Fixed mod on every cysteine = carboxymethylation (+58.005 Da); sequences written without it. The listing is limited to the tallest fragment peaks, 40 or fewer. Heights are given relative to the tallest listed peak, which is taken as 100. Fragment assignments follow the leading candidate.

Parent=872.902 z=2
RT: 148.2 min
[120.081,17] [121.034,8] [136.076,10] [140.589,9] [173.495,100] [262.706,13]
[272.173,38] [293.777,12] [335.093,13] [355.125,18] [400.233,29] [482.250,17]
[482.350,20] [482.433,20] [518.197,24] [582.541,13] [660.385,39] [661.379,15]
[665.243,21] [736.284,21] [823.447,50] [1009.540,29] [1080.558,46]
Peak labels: immonium F = 120.08, immonium Y = 136.08, y2 = 272.17, b4-H2O = 355.13, y3 = 400.23, b5-H2O = 518.20, y5 = 660.39, b6 = 665.24, b7 = 736.28, y6 = 823.45, y7 = 1009.54, y8 = 1080.56
Interpretation: (pyro)-QSSSYEAWYFLQPR, fairly high, 90%
Modified residues: cyclisation to pyroglutamate on the N-terminus | Elemental formula: C82H109N19O24 | Theoretical neutral mass: 1743.7893 Da | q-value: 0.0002 | Residues the ladder does not order: Q1-E6, F10-L11, P13-R14

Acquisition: Sampled organism(s): Homo sapiens. Experimental condition: material: immortalized podocytes, streptavidin pulldown; treatment: BioID bait Rac1; genotype: nucleotide-free mutant. The proteins were cleaved with trypsin. Mass spectrometer: Orbitrap Fusion.